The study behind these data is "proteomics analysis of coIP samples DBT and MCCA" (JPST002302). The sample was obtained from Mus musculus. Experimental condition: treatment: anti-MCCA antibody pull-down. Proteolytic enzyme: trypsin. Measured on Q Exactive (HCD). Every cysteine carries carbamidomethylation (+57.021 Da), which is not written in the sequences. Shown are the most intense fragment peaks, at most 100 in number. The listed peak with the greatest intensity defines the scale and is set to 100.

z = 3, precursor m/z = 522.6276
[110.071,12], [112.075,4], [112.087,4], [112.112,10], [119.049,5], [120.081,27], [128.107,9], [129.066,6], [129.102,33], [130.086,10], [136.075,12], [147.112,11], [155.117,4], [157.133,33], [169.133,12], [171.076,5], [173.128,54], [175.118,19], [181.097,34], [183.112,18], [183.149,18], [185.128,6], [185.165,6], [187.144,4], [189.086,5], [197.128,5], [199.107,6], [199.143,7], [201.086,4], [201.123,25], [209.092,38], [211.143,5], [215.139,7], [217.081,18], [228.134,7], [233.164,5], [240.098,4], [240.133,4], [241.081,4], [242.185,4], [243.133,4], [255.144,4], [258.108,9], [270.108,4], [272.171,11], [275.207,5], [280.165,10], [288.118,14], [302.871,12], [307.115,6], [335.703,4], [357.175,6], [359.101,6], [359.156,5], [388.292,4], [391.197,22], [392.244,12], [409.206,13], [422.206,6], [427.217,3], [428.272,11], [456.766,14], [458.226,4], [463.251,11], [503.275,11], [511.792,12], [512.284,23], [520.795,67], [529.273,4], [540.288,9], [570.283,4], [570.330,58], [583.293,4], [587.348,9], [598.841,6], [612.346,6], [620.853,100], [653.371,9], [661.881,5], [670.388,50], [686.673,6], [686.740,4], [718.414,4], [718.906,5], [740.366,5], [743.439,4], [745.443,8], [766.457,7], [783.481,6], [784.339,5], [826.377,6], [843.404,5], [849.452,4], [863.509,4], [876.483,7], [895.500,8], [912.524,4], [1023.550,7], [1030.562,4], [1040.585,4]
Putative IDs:
1. EPVTVQEILQ[Deamidated]RPR (99%)
Chemical formula: C68H116N20O22 | Bonds covered: 10 of 12 | Protein match: Myosin-binding protein C, cardiac-type (Mybpc3, O70468) | Protein's organism: Mus musculus | Neutral mass: 1564.861 Da | Order not shown by the fragments: P2-V3, L9-Q10
Interpreted peaks: 112.087 (imm(R-NH3)) | 169.133 (PV-CO internal) | 173.128 (VT-CO internal) | 175.118 (y(1)+) | 183.112 (VT-H2O internal) | 197.128 (PV internal) | 199.107 (a(2)+) | 201.123 (VT internal) | 209.092 (b(2)-H2O+) | 215.139 (EI-CO internal) | 228.134 (VQ internal) | 240.098 (QE-H2O internal) | 243.133 (EI internal) | 255.144 (y(2)-NH3+) | 258.108 (QE internal) | 272.171 (y(2)+) | 335.703 (y(5)++) | 357.175 (VQE internal) | 392.244 (y(6)++) | 409.206 (b(4)-H2O+) | 427.217 (b(4)+) | 428.272 (y(3)+) | 456.766 (y(7)++) | 458.226 (TVQE internal) | 511.792 (y(8)-H2O++) | 512.284 (y(8)-NH3++) | 520.795 (y(8)++) | 540.288 (y(4)-NH3+) | 570.330 (y(9)++) | 620.853 (y(10)++) | 653.371 (y(5)-NH3+) | 718.906 (y(12)++) | 766.457 (y(6)-NH3+) | 783.481 (y(6)+) | 895.500 (y(7)-NH3+) | 912.524 (y(7)+) | 1023.550 (y(8)-NH3+) | 1040.585 (y(8)+)